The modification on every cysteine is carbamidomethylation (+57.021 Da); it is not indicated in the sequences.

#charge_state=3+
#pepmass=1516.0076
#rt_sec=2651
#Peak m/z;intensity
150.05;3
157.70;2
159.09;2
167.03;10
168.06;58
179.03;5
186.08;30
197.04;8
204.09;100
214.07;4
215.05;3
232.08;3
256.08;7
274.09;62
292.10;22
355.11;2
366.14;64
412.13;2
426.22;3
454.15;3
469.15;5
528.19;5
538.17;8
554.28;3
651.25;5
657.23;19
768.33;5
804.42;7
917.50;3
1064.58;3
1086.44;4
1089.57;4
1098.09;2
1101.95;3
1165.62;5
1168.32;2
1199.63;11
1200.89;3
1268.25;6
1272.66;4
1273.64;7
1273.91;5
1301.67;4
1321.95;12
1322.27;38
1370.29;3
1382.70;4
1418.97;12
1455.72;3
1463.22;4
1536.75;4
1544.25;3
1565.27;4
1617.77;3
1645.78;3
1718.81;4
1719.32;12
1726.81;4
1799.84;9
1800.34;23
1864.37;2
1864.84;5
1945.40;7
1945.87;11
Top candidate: LGSFEGLVN[Glycan:HexNAc4Hex5Fuc1NeuAc2]LTFIHLQHNR (90%)
Mods: an N-glycan of composition HexNAc4Hex5Fuc1NeuAc2 on N9 | Chemical formula: C190H301N35O92 | Calculated mass: 4544.9951 Da | Error: +1.3 ppm
Matched peaks:
y3 +HNR	426.22
y4 +Q	554.28
y6 +HL	804.42
y7 +I	917.50
y8 +F	1064.58
y9 +T	1165.62
HexNAc-2H2O	168.06
HexNAc-H2O	186.08
HexNAc	204.09
NeuAc-H2O	274.09
NeuAc	292.10
HexHexNAc	366.14
Hex2HexNAc	528.19
HexHexNAcNeuAc	657.23
Y0++	1098.09
Y1++	1199.63
Y1+Fuc++	1272.66
Y4++	1463.22
Y5++	1544.25

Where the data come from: Digestion enzyme: trypsin. Fragmentation type: HCD.